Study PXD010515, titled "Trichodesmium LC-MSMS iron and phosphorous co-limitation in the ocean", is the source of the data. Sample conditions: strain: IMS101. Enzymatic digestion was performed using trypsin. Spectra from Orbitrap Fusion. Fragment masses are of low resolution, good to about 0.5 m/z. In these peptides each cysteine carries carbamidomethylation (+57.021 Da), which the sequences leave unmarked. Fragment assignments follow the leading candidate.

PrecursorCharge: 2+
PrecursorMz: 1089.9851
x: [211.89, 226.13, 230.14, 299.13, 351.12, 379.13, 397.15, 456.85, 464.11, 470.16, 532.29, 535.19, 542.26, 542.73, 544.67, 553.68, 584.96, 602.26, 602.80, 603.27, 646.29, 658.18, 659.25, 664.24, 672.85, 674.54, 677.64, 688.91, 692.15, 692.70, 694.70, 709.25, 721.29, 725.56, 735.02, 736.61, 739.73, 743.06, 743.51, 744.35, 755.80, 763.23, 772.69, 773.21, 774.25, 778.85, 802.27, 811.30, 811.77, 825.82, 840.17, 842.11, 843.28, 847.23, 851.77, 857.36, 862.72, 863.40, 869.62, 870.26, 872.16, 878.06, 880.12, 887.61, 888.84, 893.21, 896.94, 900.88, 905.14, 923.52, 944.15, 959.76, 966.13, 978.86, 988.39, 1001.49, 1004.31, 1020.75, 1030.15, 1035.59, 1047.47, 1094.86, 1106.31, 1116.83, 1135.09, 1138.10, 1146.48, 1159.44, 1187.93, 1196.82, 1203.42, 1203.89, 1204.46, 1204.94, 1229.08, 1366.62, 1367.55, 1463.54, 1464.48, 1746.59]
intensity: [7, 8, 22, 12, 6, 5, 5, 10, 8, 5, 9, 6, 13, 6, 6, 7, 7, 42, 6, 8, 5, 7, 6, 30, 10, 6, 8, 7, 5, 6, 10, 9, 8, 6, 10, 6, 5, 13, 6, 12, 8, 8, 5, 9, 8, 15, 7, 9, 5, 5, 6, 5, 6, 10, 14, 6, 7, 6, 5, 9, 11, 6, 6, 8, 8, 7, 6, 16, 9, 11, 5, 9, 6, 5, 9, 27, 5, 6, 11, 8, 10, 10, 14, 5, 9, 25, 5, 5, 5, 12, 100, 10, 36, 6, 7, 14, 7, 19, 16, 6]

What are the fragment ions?
y4	535.19
y5 +E	664.24
y7 +TD	880.12
y9 +PE	1106.31
y9++	553.68
y10 +P	1203.42
y10++	602.26
y11 +Y	1366.62
y12 +P	1463.54
b2 +TQ	230.14
y5-H2O	646.29
y7-NH3	863.40
b2-H2O	211.89
y11 iso1	1367.55
y12 iso1	1464.48

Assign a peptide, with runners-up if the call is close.
#1 TQTSPNSPYPPETDESLCR (almost certain, 98%)

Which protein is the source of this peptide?
Uncharacterized protein (Tery_3483, Q10YV1), residues 156 to 174.

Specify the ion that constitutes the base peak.
The ion at m/z 1203.42 is y10, corresponding to the last 10 residues (PPETDESLCR), charge 1+.